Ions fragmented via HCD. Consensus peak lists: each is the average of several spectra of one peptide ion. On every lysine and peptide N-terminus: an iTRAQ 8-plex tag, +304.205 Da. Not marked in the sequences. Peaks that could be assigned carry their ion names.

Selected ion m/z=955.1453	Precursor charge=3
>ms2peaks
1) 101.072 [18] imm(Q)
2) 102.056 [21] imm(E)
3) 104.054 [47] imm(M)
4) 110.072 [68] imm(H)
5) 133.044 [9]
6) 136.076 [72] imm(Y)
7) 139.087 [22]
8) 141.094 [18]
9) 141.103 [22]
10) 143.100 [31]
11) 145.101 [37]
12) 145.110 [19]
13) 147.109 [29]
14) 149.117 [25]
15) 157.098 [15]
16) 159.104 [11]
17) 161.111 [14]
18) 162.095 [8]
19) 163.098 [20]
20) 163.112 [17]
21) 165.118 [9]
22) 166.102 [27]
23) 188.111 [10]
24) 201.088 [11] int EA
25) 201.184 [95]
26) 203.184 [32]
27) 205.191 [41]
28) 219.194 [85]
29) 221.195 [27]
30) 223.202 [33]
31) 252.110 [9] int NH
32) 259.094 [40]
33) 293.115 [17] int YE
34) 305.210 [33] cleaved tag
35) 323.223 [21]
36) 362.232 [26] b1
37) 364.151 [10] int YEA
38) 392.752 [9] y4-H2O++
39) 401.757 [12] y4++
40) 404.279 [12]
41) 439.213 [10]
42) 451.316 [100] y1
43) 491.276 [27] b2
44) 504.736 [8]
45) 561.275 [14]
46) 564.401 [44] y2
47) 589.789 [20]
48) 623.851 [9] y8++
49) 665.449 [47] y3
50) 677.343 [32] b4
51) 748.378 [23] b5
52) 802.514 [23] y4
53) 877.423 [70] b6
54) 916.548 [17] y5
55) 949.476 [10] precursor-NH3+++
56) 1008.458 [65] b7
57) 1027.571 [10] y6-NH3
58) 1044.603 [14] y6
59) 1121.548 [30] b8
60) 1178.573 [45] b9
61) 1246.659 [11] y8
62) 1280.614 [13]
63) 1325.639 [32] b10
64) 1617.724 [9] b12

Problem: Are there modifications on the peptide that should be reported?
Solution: No, there is none to report.

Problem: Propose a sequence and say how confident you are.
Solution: GEGEAEMLGFYEAMQNHTIK
Match probability: 99%

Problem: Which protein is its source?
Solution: Uncharacterized protein YbiB (ybiB, P30177), residues 53 to 72.

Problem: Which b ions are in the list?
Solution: b1, b2, b4, b5, b6, b7, b8, b9, b10 and b12.

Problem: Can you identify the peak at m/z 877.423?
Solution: Ion b6 is the peak at m/z 877.423: the first 6 residues (GEGEAE), charge 1+.

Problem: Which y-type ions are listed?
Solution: y1, y2, y3, y4, y5, y6 and y8.